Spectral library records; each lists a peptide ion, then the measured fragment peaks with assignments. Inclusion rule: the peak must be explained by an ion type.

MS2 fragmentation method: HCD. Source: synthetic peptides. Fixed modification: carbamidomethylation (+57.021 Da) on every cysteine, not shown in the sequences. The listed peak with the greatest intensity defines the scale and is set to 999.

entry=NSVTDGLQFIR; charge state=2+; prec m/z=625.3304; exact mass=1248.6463
[159.113,25] = SV-CO internal, [173.128,18] = VT-CO internal, [174.087,109] = a2, [175.118,66] = y1, [184.072,26] = b2-H2O, [187.107,26] = SV internal, [201.123,32] = VT internal, [202.082,225] = b2, [273.156,37] = a3, [283.140,200] = b3-H2O
[284.125,42] = b3-NH3, [288.203,42] = y2, [301.150,256] = b3, [384.190,21] = b4-H2O, [385.173,33] = b4-NH3, [402.199,61] = b4, [435.271,79] = y3, [475.254,48] = y8^2+, [515.788,29] = y9-H2O^2+, [524.796,43] = y9^2+
[559.305,39] = y10-H2O^2+, [563.328,116] = y4, [616.330,95] = p-H2O^2+, [676.412,39] = y5, [733.437,234] = y6, [848.462,294] = y7, [931.501,26] = y8-H2O, [932.492,20] = y8-NH3, [949.509,999] = y8, [1048.578,205] = y9
[1135.607,17] = y10
$$$$
Estimated confidence: almost certain

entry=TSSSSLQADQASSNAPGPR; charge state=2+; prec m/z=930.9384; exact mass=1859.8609
[189.087,32] = b2, [258.108,56] = b3-H2O, [272.171,42] = y2, [329.190,59] = y3, [345.140,59] = b4-H2O, [426.246,781] = y4, [432.172,93] = b5-H2O, [450.182,51] = b5, [497.283,246] = y5, [535.271,59] = a6
[545.258,187] = b6-H2O, [563.266,117] = b6, [611.327,110] = y6, [649.806,60] = y13^2+, [673.315,124] = b7-H2O, [674.299,41] = b7-NH3, [691.327,170] = b7, [698.358,239] = y7, [706.352,79] = y14^2+, [744.351,114] = b8-H2O
[762.364,147] = b8, [785.391,601] = y8, [793.380,43] = y16^2+, [828.388,39] = y17-NH3^2+, [836.901,89] = y17^2+, [856.428,471] = y9, [877.393,114] = b9, [921.933,213] = p-H2O^2+, [922.428,331] = p-NH3^2+, [967.457,61] = y10-NH3
[984.487,363] = y10, [987.437,40] = b10-H2O, [1005.452,81] = b10, [1058.480,54] = b11-H2O, [1076.487,119] = b11, [1082.488,32] = y11-NH3, [1099.513,714] = y11, [1153.531,60] = y12-NH3, [1170.550,999] = y12, [1280.591,48] = y13-H2O
[1281.583,121] = y13-NH3, [1298.609,753] = y13, [1364.581,34] = b14, [1411.691,153] = y14, [1435.630,145] = b15, [1498.730,87] = y15
$$$$
Estimated confidence: almost certain

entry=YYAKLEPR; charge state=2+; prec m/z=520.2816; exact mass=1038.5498
[136.076,193] = Imm-Y, [175.119,23] = y1, [200.139,138] = AK internal, [255.145,14] = y2-NH3, [272.171,999] = y2, [299.139,624] = a2, [321.700,48] = y5^2+, [327.134,351] = b2, [357.219,410] = y6^2+, [363.201,18] = YAK internal
[371.228,13] = KLE internal, [398.171,152] = b3, [401.214,131] = y3, [438.750,370] = y7^2+, [442.265,20] = AKLE internal, [511.279,67] = p-H2O^2+, [511.771,101] = p-NH3^2+, [514.299,474] = y4, [526.265,59] = b4, [611.355,10] = a5
[621.339,28] = b5-H2O, [639.350,74] = b5, [642.393,256] = y5, [696.407,13] = y6-NH3, [713.430,697] = y6, [740.396,23] = a6, [750.383,11] = b6-H2O, [768.393,426] = b6, [876.495,48] = y7
$$$$
Estimated confidence: almost certain

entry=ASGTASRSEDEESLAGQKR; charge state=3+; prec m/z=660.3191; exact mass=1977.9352
[102.055,45] = Imm-E, [131.082,260] = a2, [141.066,63] = b2-H2O, [159.077,226] = b2, [175.119,283] = y1, [198.088,114] = b3-H2O, [217.082,39] = SE internal, [244.651,43] = y4^2+, [245.077,42] = ED internal, [280.169,160] = y5^2+
[286.188,48] = y2-NH3, [299.135,68] = b4-H2O, [303.216,56] = y2, [317.145,45] = b4, [336.711,76] = y6^2+, [380.227,94] = y7^2+, [431.273,47] = y3, [471.268,51] = y4-NH3, [488.294,559] = y4, [537.231,41] = b11-H2O^2+
[542.305,72] = y5-NH3, [559.331,999] = y5, [631.316,37] = b7, [645.262,46] = b13-H2O^2+, [672.415,288] = y6, [742.424,36] = y7-NH3, [759.448,432] = y7, [787.881,48] = y14-NH3^2+, [796.388,145] = y14^2+, [831.907,266] = y15^2+
[847.389,49] = b9, [882.431,143] = y16^2+, [888.494,117] = y8, [901.938,81] = y17-H2O^2+, [902.444,118] = y17-H2O^2+ iso1, [910.942,580] = y17^2+, [945.449,55] = y18-H2O^2+, [954.458,237] = y18^2+, [962.419,157] = b10, [1017.533,97] = y9
[1091.460,113] = b11, [1220.500,75] = b12, [1289.528,82] = b13-H2O, [1290.513,50] = b13-NH3, [1307.538,85] = b13
$$$$
Estimated confidence: almost certain